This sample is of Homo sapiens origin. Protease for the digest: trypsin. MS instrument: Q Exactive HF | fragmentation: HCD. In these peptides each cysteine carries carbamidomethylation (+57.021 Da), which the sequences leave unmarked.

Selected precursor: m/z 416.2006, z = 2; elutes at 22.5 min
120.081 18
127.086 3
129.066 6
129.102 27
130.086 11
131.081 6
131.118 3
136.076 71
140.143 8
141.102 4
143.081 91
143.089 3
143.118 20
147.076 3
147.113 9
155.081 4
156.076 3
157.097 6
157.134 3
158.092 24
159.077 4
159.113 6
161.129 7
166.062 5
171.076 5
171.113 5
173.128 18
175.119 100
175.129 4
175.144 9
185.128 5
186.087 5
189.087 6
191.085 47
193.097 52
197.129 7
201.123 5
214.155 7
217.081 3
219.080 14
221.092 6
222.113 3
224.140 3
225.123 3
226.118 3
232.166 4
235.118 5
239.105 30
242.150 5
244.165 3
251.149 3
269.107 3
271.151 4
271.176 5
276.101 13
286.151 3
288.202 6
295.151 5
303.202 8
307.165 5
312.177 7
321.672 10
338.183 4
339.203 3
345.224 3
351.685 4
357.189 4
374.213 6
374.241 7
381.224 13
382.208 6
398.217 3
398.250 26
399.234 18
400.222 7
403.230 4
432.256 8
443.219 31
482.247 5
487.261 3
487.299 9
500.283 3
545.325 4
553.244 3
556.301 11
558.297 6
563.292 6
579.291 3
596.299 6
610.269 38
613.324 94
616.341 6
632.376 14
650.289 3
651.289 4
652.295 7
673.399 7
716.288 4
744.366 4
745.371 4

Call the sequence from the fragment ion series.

Converting the precursor at m/z 416.2006 (2+) to neutral mass gives 830.387 Da.

y ions read from the C-terminal end; the starting point is water plus a proton (19.018):
y1 175.119: +156.101 = R
y2 312.177: +137.058 = H
y3 443.219: +131.042 = M
y4 556.301: +113.082 = L/I
y5 613.324: +57.023 = G
y6 744.366: +131.042 = M
End of the y ladder to MH+: 87.03 = S

b series read N-terminus first; origin at a proton (1.007):
b2 219.080: +218.073 = a mass that would fit A + M(+15.99), or M + S
b3 276.101: +57.021 = G

Peptide: SMGIMHR | calculated mass: 830.389 Da. Caveat: nothing in these steps tells L from I.

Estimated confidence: high, 99%
Assignments: {"158.092": "y(1)-NH3", "175.119": "y(1)", "191.085": "a(2)", "219.080": "b(2)", "276.101": "b(3)", "295.151": "y(2)-NH3", "307.165": "y(5)++", "312.177": "y(2)", "443.219": "y(3)", "556.301": "y(4)", "596.299": "y(5)-NH3", "613.324": "y(5)", "744.366": "y(6)"}